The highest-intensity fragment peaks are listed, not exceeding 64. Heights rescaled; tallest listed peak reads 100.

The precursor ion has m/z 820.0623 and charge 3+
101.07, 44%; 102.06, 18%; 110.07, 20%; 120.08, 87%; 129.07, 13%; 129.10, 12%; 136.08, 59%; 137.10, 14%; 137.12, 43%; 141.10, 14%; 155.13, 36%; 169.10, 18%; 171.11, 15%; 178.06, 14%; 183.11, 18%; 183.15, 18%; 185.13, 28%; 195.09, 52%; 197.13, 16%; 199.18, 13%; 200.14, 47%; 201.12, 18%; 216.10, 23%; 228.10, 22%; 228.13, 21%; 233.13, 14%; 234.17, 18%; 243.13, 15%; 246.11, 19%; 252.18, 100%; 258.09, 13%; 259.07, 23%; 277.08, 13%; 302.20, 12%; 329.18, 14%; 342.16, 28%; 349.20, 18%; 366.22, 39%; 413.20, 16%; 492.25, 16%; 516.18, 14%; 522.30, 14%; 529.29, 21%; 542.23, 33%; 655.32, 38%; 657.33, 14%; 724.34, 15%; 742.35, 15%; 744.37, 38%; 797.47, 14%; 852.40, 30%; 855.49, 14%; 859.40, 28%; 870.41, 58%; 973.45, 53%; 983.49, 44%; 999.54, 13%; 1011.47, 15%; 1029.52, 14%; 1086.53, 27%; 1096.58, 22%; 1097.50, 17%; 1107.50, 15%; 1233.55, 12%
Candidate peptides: {"GHFAELSQLLEM(ox)LNDSQYNPK(+8)": 0.99}
Modified residues: oxidation on M12 and a heavy SILAC label on K21
Calculated mass: 2457.1726 Da
Precursor error: -3.0 ppm
Matched intensity: 76%
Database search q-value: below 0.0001
Protein: ATP-dependent RNA helicase DDX24 (DDX24, Q9GZR7)
Position in protein: 480-500
Organism: Homo sapiens
Observed mass: 2457.165 Da
Peak assignments: y1 (155.13), y2 (252.18), y3 (366.22), y4 (529.29), y5 (657.33), y6 (744.37), y7 (859.40), y8 (973.45), y9 (1086.53), y10 (1233.55), b2 (195.09), b3 (342.16), b4 (413.20), b5 (542.23), b6 (655.32), b7 (742.35), b8 (870.41), b9 (983.49), b9²⁺ (492.25), b10 (1096.58), y1-H2O (137.12), y2-H2O (234.17), y3-NH3 (349.20), b7-H2O (724.34), b8-H2O (852.40), int. LS-H2O (183.11), int. LN-CO (200.14), int. LS (201.12), int. SQ (216.10), int. LN (228.13), int. EL (243.13), int. EM(ox)-H2O (259.07), int. EM(ox) (277.08), int. LSQ (329.18), Q immonium (101.07), E immonium (102.06), H immonium (110.07), F immonium (120.08), Y immonium (136.08)

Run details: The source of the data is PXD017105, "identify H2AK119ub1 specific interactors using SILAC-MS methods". This sample is of Homo sapiens origin. The study seeks nuclear proteins that bind specifically to nucleosomes carrying H2A lysine 119 monoubiquitination. Immobilised unmodified H2A or H2AK119ub1 mononucleosomes were incubated with SILAC light or heavy 293T nuclear extracts, and the pull-downs were combined and analysed in forward and label-swapped reverse experiments, each in duplicate. The sample: strain: HEK293T; material: nuclear extract pull-down; extract: mononucleosome pull-down, in-gel digest; bait: H2AK119ub1 mononucleosome and unmodified H2A mononucleosome mixed. The digest was prepared with trypsin. The fragmentation method was HCD, and the measurements were made on Q Exactive.